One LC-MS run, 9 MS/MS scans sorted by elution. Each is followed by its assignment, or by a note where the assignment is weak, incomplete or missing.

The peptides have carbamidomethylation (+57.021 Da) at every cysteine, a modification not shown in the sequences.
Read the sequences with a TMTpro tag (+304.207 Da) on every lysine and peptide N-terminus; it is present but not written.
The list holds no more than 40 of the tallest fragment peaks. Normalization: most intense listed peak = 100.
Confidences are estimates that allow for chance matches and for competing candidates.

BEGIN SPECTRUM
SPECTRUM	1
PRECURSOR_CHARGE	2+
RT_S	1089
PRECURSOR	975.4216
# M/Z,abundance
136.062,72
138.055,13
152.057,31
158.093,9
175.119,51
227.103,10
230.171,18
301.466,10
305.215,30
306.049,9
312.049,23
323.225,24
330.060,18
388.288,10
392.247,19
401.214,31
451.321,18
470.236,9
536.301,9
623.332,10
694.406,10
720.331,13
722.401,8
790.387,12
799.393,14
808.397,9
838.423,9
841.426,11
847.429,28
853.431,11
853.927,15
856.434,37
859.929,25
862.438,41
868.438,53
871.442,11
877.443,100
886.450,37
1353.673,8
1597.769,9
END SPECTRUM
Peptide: SGSSVS(+79.97)SRSYS(+79.97)PER [50%]; SGSSVSS(+79.97)RSYS(+79.97)PER [30%]; SGSSVSSRSY(+79.97)S(+79.97)PER [5%]
Same sequence; the site is what is uncertain.
Protein: Periphilin-1 (Pphln1, Q8K2H1)
Identified fragments, assuming the first: 175.119 (y(1)), 401.214 (y(3)), 392.247 (b(1)), 536.301 (b(3)), 623.332 (b(4)), 722.401 (b(5)), 158.093 (y(1)-NH3), 470.236 (y(4)-H3PO4), 720.331 (y(6)-H3PO4), 694.406 (a(5)), 305.215 (whole tag)

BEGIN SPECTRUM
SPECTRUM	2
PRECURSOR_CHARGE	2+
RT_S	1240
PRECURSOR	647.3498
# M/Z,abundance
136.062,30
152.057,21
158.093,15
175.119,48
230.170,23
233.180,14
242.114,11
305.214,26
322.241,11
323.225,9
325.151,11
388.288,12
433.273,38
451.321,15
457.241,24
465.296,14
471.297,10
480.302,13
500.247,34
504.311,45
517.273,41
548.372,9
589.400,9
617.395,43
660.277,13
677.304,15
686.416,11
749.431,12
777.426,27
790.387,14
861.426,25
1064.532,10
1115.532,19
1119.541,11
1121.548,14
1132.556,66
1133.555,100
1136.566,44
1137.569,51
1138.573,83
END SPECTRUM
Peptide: QALCPGSTR [99%]
Mods: only the fixed ones
Elemental formula: C47[13C]7H93N15[15N]2O17S
Protein: Rho guanine nucleotide exchange factor 2 (Arhgef2, Q60875)
Identified fragments: 175.119 (y(1)), 517.273 (y(5)), 677.304 (y(6)), 790.387 (y(7)), 861.426 (y(8)), 433.273 (b(1)), 504.311 (b(2)), 617.395 (b(3)), 777.426 (b(4)), 158.093 (y(1)-NH3), 500.247 (y(5)-NH3), 660.277 (y(6)-NH3), 589.400 (a(3)), 749.431 (a(4)), 242.114 (internal-PGS), 305.214 (whole tag)

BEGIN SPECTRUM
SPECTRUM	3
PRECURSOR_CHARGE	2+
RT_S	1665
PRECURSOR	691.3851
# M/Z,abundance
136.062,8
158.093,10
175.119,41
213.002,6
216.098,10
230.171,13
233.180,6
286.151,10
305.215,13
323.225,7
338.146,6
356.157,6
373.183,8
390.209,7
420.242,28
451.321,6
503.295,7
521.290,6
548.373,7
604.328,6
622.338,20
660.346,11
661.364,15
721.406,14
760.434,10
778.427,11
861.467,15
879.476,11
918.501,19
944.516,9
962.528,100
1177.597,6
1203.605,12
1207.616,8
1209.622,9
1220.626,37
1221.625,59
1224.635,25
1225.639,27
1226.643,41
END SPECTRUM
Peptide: DTTVGTLSQR [99%]
Mods: only the fixed ones
Elemental formula: C51[13C]7H101N15[15N]2O21
Protein: 26S proteasome non-ATPase regulatory subunit 7 (Psmd7, P26516)
Identified fragments: 175.119 (y(1)), 390.209 (y(3)), 503.295 (y(4)), 661.364 (y(6)), 760.434 (y(7)), 962.528 (y(9)), 420.242 (b(1)), 521.290 (b(2)), 622.338 (b(3)), 721.406 (b(4)), 778.427 (b(5)), 879.476 (b(6)), 158.093 (y(1)-NH3), 286.151 (y(2)-NH3), 373.183 (y(3)-NH3), 944.516 (y(9)-H2O), 604.328 (b(3)-H2O), 216.098 (internal-SQ), 305.215 (whole tag)

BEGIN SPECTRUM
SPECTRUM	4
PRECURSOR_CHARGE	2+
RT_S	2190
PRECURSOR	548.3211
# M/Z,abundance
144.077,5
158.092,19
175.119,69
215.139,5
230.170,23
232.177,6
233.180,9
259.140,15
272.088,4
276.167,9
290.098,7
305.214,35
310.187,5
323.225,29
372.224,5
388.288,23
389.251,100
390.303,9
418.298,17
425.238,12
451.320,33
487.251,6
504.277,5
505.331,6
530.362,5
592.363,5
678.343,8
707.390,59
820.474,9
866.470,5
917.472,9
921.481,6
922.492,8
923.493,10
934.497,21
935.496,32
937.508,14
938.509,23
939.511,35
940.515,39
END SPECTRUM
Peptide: LSSDLTR [99%]
Mods: only the fixed ones
Elemental formula: C40[13C]7H83N11[15N]2O16
Protein: E3 ubiquitin-protein ligase RBBP6 (Rbbp6, P97868)
Identified fragments: 175.119 (y(1)), 276.167 (y(2)), 389.251 (y(3)), 504.277 (y(4)), 678.343 (y(6)), 418.298 (b(1)), 505.331 (b(2)), 592.363 (b(3)), 707.390 (b(4)), 820.474 (b(5)), 158.092 (y(1)-NH3), 259.140 (y(2)-NH3), 372.224 (y(3)-NH3), 487.251 (y(4)-NH3), 390.303 (a(1)), 215.139 (internal-LT), 272.088 (internal-SSD-H2O), 290.098 (internal-SSD), 305.214 (whole tag)

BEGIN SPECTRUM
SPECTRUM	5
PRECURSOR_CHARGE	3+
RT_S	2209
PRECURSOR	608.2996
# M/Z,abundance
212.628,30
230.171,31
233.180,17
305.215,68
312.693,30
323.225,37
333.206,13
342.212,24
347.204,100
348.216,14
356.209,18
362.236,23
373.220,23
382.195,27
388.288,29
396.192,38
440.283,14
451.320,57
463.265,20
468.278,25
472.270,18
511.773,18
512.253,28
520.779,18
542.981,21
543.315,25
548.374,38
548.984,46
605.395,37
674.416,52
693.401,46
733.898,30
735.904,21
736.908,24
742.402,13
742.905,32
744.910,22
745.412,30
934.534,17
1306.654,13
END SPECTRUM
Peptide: YRS(+79.97)PYS(+79.97)GPK [99%]
Mods: phosphorylation on S3 and phosphorylation on S6
Elemental formula: C64[13C]14H123N15[15N]4O26P2
Protein: RNA-binding protein 39 (Rbm39, Q8VH51)
Identified fragments: 451.320 (y(1)), 548.374 (y(2)), 605.395 (y(3)), 468.278 (b(1)), 312.693 (b(2)^2), 396.192 (b(3)^2), 674.416 (y(4)-H3PO4), 934.534 (y(6)-H3PO4), 693.401 (b(3)-H3PO4), 347.204 (b(3)-H3PO4^2), 440.283 (a(1)), 305.215 (whole tag)

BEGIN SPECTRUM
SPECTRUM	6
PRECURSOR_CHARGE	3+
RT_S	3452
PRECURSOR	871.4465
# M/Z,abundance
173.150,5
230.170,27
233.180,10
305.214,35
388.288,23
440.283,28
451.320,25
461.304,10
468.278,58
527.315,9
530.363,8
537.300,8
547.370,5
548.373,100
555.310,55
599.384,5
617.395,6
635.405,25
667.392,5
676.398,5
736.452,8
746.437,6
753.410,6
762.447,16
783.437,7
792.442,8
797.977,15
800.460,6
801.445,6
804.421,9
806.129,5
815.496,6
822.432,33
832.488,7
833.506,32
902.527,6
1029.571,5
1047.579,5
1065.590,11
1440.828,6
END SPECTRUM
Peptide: YSPTS(+79.97)PKYS(+79.97)PTSPK [98%]
Mods: phosphorylation on S5 and phosphorylation on S9
Elemental formula: C94[13C]21H183N19[15N]6O38P2
Protein: DNA-directed RNA polymerase II subunit RPB1 (Polr2a, P08775)
Identified fragments: 451.320 (y(1)), 548.373 (y(2)), 635.405 (y(3)), 736.452 (y(4)), 833.506 (y(5)), 468.278 (b(1)), 555.310 (b(2)), 753.410 (b(4)), 530.363 (y(2)-H2O), 617.395 (y(3)-H2O), 815.496 (y(5)-H2O), 902.527 (y(6)-H3PO4), 1065.590 (y(7)-H3PO4), 797.977 (y(9)-H3PO4^2), 537.300 (b(2)-H2O), 822.432 (b(5)-H3PO4), 676.398 (b(7)-H3PO4^2), 440.283 (a(1)), 527.315 (a(2)), 305.214 (whole tag)

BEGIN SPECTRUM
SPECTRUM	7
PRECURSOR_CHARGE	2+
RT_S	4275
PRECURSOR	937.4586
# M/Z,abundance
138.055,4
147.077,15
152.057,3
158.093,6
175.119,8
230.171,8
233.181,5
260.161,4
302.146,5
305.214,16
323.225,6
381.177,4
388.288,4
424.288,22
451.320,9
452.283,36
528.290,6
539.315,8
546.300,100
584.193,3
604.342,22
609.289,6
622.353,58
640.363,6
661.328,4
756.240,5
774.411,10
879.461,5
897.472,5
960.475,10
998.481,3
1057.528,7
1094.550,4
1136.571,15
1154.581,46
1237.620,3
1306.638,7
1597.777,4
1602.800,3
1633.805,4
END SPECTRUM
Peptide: FST(+79.97)PPGELDGGISGR [99%]
Mods: phosphorylation on T3
Elemental formula: C72[13C]7H126N19[15N]2O29P
Protein: BCL11 transcription factor A (Bcl11a, Q9QYE3)
Identified fragments: 175.119 (y(1)), 546.300 (y(6)), 661.328 (y(7)), 774.411 (y(8)), 960.475 (y(10)), 1057.528 (y(11)), 1154.581 (y(12)), 452.283 (b(1)), 539.315 (b(2)), 158.093 (y(1)-NH3), 302.146 (y(3)-NH3), 528.290 (y(6)-H2O), 1136.571 (y(12)-H2O), 1237.620 (y(13)-H3PO4), 622.353 (b(3)-H3PO4), 424.288 (a(1)), 381.177 (internal-PPGE), 609.289 (internal-PPGELD), 305.214 (whole tag)

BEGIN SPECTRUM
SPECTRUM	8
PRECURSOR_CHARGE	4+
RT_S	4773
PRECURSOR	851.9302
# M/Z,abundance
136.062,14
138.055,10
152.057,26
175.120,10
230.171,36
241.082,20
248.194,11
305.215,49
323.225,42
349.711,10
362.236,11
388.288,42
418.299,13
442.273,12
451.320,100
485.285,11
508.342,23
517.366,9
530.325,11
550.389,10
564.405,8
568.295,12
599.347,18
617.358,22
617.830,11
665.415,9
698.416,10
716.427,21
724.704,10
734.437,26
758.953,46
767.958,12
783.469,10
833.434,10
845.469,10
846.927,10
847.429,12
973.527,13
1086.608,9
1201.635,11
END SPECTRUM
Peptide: GPASVEGALDLS(+79.97)DGHPPSKS(+79.97)PEGK [85%]; GPASVEGALDLS(+79.97)DGHPPS(+79.97)KSPEGK [15%]
Same sequence; the site is what is uncertain.
Mods: phosphorylation on S12 and phosphorylation on S20
Elemental formula: C123[13C]21H235N31[15N]6O52P2
Identified fragments, assuming the first: 451.320 (y(1)), 508.342 (y(2)), 734.437 (y(4)), 362.236 (b(1)), 530.325 (b(3)), 617.358 (b(4)), 716.427 (b(5)), 845.469 (b(6)), 973.527 (b(8)), 1086.608 (b(9)), 1201.635 (b(10)), 758.953 (y(9)-H3PO4^2), 599.347 (b(4)-H2O), 698.416 (b(5)-H2O), 846.927 (b(15)-H3PO4^2), 847.429 (p-H2O^4), 305.215 (whole tag)

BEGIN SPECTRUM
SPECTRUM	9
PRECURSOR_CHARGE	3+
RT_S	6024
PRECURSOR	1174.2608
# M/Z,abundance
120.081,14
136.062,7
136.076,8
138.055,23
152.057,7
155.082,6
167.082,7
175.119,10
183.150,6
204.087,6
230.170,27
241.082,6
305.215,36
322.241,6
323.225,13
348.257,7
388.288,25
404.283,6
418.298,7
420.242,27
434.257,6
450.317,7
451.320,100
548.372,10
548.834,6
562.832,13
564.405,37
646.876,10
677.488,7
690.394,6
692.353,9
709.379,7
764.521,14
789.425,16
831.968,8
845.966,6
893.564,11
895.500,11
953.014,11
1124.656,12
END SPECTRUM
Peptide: DSGQKPASES(+79.97)LVDETS(+79.97)DIESLLK [60%]; DSGQKPASES(+79.97)LVDET(+79.97)SDIESLLK [25%]; DSGQKPAS(+79.97)ESLVDETS(+79.97)DIESLLK [5%]
Same sequence; the site is what is uncertain.
Protein: MKIAA0187 protein (Bms1, Q6ZQH0)
Identified fragments, assuming the first: 451.320 (y(1)), 564.405 (y(2)), 677.488 (y(3)), 764.521 (y(4)), 893.564 (y(5)), 420.242 (b(1)), 692.353 (b(4)), 1124.656 (b(5)), 562.832 (b(5)^2), 646.876 (b(7)^2), 690.394 (b(8)^2), 789.425 (b(10)-H3PO4^2), 845.966 (b(11)-H3PO4^2), 895.500 (b(12)-H3PO4^2), 953.014 (b(13)-H3PO4^2), 305.215 (whole tag)

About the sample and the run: Species: Mus musculus. Cells were lysed, digested, desalted and labelled with TMT16, then pooled. The pool was separated by high-pH HPLC into 40 fractions concatenated to 20. Phosphopeptides were enriched with TiO2 and analysed on a Q Exactive HF. The sample: run type: fraction series; material: leukemia cells from xenograft; health: CRLF2-rearranged Ph-like B-cell acute lymphoblastic leukemia; treatment: ruxolitinib in vivo; extract: TiO2 phosphopeptide enrichment; mixed channels: ruxolitinib 0, 3, 7, 28, 56 days in two xenograft models; fraction: 11. enzyme=trypsin. Measured on Q Exactive HF (HCD).